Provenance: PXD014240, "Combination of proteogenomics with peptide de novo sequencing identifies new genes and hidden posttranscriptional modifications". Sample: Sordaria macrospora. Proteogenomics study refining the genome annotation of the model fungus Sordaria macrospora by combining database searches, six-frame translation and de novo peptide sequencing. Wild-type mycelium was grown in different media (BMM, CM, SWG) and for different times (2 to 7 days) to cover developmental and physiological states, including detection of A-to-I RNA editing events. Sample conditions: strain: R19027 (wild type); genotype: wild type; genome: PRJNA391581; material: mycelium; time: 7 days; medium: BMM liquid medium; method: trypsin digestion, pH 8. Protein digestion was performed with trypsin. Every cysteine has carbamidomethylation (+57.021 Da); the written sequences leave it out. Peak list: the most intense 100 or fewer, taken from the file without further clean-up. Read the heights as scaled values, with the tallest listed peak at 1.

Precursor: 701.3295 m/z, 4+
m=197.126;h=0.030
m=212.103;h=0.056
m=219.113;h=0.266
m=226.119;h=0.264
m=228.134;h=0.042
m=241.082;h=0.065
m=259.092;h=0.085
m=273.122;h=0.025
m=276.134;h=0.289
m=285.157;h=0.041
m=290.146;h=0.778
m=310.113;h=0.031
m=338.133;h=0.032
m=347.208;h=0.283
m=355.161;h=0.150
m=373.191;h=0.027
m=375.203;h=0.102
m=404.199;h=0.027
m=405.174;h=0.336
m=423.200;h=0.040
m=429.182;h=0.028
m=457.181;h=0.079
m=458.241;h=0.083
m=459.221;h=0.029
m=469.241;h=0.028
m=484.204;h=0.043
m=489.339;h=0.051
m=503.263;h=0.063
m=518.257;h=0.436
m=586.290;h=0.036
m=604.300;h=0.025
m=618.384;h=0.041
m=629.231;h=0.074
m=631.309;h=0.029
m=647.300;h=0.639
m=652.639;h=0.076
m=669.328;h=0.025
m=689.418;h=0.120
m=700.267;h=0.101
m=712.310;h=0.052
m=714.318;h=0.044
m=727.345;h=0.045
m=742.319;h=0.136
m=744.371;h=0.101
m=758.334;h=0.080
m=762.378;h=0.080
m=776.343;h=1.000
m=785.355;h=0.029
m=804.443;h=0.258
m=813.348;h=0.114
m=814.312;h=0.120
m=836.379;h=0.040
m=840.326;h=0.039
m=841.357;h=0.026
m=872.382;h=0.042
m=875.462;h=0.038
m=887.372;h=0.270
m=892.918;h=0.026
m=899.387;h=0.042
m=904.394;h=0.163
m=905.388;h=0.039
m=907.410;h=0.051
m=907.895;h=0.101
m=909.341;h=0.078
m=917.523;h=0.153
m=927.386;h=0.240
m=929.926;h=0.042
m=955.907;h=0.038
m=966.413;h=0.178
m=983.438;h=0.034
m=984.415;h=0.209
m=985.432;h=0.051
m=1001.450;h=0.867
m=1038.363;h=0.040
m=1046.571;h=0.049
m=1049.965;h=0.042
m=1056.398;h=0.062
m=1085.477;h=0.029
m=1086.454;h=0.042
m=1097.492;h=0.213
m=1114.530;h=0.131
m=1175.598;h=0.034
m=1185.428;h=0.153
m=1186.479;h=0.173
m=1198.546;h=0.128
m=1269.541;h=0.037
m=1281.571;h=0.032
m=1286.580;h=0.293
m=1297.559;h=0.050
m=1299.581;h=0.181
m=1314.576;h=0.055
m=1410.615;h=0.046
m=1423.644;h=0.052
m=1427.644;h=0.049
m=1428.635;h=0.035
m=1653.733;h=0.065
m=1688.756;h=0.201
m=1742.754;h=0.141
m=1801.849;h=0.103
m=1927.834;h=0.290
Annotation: 776.343 = y6, 1001.450 = y8, 290.146 = y2, 647.300 = y5, 518.257 = y4, 405.174 = y3, 1286.580 = y11, 1927.834 = y17, 276.134 = b3, 347.208 = a4, 887.372 = y7-17, 219.113 = b2, 226.119 = int PQ, 984.415 = y8-17, 1688.756 = b17, 904.394 = y7, 355.161 = int PQE, 1742.754 = y15, 1114.530 = y9, 1801.849 = b18, 375.203 = b4, 744.371 = b8-18, 259.092 = int EE, 758.334 = y6-18, 762.378 = b8, 457.181 = int GDFH, 241.082 = int EE-18, 503.263 = b5, 1314.576 = b25^2+, 1423.644 = y12, 712.310 = int PQEEID, 907.410 = y16^2+, 484.204 = int PQEE, 228.134 = int VQ, 285.157 = int GVQ, 836.379 = b17-17^2+, 423.200 = int HGDI, 955.907 = y17-17^2+, 875.462 = b9, 1269.541 = y11-17, 586.290 = b6-18, 983.438 = y8-18, 310.113 = int HGD, 892.918 = b18-17^2+, 604.300 = b6, 273.122 = y2-17
Sequence: FAGVQTTGLNAGDFHGDIPQEEIDDR
Confidence: confident, 99%
Next best: nothing close
PTMs: none | Chemical formula: C120H180N34O44 | Mass error: -0.1 ppm | Share of listed intensity explained: 68% | Backbone bonds with an ion: 20 of 25 | Source protein: DCG1 protein (SMACR_06924, A0A8S8ZVU8) | Location: 171-196 | Protein's organism: Sordaria macrospora | Neutral mass: 2801.289 Da | Residues whose order the peaks leave open: F1-A2, T7-G8, G12-F14, G16-D17